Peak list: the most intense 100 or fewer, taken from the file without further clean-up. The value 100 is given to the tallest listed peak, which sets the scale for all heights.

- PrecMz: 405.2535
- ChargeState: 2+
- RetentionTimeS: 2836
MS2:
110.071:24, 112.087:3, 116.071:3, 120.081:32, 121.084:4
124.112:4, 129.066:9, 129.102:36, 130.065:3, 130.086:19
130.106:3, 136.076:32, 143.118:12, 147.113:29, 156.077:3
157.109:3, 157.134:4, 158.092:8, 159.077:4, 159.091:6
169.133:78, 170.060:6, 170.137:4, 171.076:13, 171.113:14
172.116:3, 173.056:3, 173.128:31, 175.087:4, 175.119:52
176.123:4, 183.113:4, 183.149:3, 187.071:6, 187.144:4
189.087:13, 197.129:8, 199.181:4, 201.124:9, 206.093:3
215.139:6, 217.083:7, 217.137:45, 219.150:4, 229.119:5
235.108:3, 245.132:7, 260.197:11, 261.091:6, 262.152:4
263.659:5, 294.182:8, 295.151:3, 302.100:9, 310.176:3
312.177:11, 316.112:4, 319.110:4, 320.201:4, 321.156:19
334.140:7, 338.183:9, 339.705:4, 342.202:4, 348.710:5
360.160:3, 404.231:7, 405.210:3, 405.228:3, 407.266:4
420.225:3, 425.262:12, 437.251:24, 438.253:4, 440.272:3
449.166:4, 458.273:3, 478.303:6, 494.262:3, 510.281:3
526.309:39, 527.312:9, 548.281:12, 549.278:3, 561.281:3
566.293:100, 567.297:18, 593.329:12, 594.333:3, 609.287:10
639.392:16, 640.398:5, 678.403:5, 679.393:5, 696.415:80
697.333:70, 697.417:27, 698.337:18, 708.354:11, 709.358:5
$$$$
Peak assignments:
y1	175.12
y2	312.18
y3	425.26
y4	526.31
y4 2+	263.66
y5	639.39
y5 2+	320.20
y6	696.42
y6 2+	348.71
b2	171.11
y1-H2O	157.11
y1-NH3	158.09
y2-NH3	295.15
y6-H2O	678.40
y6-NH3	679.39
y6-H2O 2+	339.71
a2	143.12
Imm-H	110.07
Imm-R-NH3	112.09
b2 isotope	172.12
y1 isotope	176.12
y4 isotope	527.31
y5 isotope	640.40
y6 isotope	697.42
Candidate peptides:
* IGLTLHR (99%)
Mods: none
Elemental formula: C36H64N12O9
Explained intensity: 28%
Backbone bonds with an ion: 6 of 6
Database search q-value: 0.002
Order not fixed by the main ion series: none

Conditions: Protease used: trypsin. Instrument and fragmentation method: Orbitrap Exploris 480, HCD.